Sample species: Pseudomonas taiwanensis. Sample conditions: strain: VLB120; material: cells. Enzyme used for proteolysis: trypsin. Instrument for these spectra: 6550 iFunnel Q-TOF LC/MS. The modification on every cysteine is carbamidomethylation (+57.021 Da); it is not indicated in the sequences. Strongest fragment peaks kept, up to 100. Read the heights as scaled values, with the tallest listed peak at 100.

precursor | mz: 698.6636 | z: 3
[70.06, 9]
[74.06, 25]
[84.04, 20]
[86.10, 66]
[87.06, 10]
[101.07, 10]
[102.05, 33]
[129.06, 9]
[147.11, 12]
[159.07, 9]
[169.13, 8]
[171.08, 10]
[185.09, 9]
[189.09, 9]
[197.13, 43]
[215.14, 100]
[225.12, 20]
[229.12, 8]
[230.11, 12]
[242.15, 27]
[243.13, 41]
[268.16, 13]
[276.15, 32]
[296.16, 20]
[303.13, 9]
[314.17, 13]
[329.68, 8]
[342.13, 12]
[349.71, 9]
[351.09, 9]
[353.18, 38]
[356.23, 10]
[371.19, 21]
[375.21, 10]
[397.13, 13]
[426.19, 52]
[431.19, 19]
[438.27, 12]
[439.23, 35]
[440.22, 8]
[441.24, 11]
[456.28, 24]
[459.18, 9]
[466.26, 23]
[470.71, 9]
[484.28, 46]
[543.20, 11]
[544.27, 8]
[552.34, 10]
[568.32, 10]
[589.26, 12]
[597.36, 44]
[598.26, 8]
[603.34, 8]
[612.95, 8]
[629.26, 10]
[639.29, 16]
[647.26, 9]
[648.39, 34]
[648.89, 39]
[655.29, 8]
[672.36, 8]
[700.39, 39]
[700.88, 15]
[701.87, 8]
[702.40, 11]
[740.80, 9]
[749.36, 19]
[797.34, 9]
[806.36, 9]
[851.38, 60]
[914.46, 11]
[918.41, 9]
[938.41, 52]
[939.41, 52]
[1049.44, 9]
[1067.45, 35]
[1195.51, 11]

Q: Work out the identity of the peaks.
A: {"immonium P": 70.06, "y1++": 74.06, "immonium L/I": 86.10, "immonium N": 87.06, "immonium Q": 101.07, "a1+": 102.05, "int AG": 129.06, "y1+": 147.11, "int TS-H2O": 171.08, "int SP": 185.09, "int TS": 189.09, "a2+": 215.14, "b2-H2O+": 225.12, "int IAG": 242.15, "y2+": 276.15, "b3-H2O+": 296.16, "int TSN": 303.13, "b3+": 314.17, "int PDE": 342.13, "b4-H2O+": 353.18, "b4+": 371.19, "y7++": 426.19, "int TSNQ": 431.19, "a5+": 456.28, "int SNQE": 459.18, "b5-H2O+": 466.26, "b5+": 484.28, "y10-H2O++": 589.26, "b6+": 597.36, "y10++": 598.26, "y5+": 639.29, "y14-NH3++": 797.34, "y7+": 851.38, "y8+": 938.41, "y8+ 13C": 939.41, "y9-H2O+": 1049.44, "y9+": 1067.45, "y10+": 1195.51}

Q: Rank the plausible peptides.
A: EIAGLITSNQESPDEAYEK - 99%

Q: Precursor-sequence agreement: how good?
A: The theoretical m/z is 698.6673, which gives an error of -5.3 ppm.

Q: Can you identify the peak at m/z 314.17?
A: That peak, m/z 314.17, is b3+: the first 3 residues (EIA), charge 1+.